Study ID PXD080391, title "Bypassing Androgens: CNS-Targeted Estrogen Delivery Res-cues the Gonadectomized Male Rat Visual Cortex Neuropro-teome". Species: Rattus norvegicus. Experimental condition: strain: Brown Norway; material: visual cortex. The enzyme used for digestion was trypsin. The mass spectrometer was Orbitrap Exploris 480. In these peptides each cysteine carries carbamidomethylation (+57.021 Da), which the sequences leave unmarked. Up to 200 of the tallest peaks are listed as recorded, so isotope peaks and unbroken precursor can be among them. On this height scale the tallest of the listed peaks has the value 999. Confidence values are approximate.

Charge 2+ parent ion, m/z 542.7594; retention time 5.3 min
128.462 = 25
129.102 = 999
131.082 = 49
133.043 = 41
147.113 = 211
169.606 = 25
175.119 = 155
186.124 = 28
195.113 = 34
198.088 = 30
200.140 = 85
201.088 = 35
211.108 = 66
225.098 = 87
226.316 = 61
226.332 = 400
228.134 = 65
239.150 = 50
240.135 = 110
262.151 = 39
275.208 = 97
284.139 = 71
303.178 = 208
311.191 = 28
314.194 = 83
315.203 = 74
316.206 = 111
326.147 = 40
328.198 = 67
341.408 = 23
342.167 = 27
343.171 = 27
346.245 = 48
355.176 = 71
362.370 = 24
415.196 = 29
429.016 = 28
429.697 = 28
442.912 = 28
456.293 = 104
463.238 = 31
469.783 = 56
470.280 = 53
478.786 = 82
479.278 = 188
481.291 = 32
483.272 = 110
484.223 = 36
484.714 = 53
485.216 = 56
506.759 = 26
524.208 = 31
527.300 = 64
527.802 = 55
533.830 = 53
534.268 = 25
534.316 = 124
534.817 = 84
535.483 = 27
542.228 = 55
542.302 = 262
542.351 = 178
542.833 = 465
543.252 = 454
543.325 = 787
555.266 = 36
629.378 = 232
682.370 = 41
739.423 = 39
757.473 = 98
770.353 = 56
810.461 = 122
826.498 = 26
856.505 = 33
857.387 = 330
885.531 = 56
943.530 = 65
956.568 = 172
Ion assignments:
mz,ion
175.119,y_1
200.140,a_2
211.108,b_2-NH3
228.134,b_2
303.178,y_2
342.167,y_6++
484.223,y_9-H2O++
484.714,y_9-NH3++
485.216,y_9-NH3++ 13C
555.266,y_4
770.353,y_7
857.387,y_8
Proposed peptide: VQSSGAHDQR
ID confidence: very strong
Competing matches: n/a
Formula: C42H69N17O17 | Theoretical neutral mass: 1083.5057 Da | Precursor error: -1.4 ppm | Intensity explained: 14% | Cleavages seen: 6 of 9 | Protein's organism: Rattus norvegicus | Observed mass: 1083.504 Da
Likely co-fragmented peptide: KAQKPWAKK [z=2] - y_1 147.113, y_2 275.208, b_3 328.198, y_3 346.245, b_4 456.293, y_5 629.378, b_6 739.423, y_6 757.473, b_7 810.461, y_7 885.531, y_8 956.568